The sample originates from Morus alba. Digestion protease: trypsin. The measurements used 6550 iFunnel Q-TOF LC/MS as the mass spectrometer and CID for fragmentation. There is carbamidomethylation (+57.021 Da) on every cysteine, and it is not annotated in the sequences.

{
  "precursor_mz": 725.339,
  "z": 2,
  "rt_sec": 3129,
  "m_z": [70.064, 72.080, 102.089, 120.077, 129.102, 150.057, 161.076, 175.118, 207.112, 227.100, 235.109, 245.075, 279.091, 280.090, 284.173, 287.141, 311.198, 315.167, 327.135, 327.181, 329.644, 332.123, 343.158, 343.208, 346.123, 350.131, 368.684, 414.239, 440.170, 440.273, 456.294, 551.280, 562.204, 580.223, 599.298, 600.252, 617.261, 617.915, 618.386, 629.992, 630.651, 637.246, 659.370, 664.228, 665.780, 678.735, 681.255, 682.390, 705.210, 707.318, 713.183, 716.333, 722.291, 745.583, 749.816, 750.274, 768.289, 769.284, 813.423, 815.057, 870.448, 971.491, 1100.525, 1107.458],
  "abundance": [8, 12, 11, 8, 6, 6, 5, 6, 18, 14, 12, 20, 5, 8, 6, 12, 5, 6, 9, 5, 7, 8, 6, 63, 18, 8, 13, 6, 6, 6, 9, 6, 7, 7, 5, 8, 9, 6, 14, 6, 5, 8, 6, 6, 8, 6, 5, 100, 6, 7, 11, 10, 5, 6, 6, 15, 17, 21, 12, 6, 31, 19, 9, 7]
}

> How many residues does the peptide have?
13 residues long.

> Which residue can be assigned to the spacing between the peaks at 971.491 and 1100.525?
The separation is 129.034, consistent with glutamate (E) at residue mass 129.043.

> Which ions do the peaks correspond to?
175.118 [y1]; 343.208 [y3]; 456.294 [y4]; 682.390 [y6]; 813.423 [y7]; 870.448 [y8]; 971.491 [y9]; 1100.525 [y10]; 235.109 [b2]; 350.131 [b3]; 580.223 [b5]; 637.246 [b6]; 768.289 [b7]; 1107.458 [b10]; 332.123 [b3-H2O]; 562.204 [b5-H2O]; 750.274 [b7-H2O]; 207.112 [a2]; 716.333 [p-H2O²⁺]; 227.100 [internal PE]; 245.075 [internal DE]; 346.123 [internal DET]; 70.064 [imm P]

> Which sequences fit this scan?
SFDETGMPEIPAR (very strong, 99%)

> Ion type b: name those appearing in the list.
b2, b3, b5, b6, b7 and b10.

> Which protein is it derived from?
Subtilisin-like protease (L484_027403, W9R6D5, Morus notabilis), residues 147 to 159.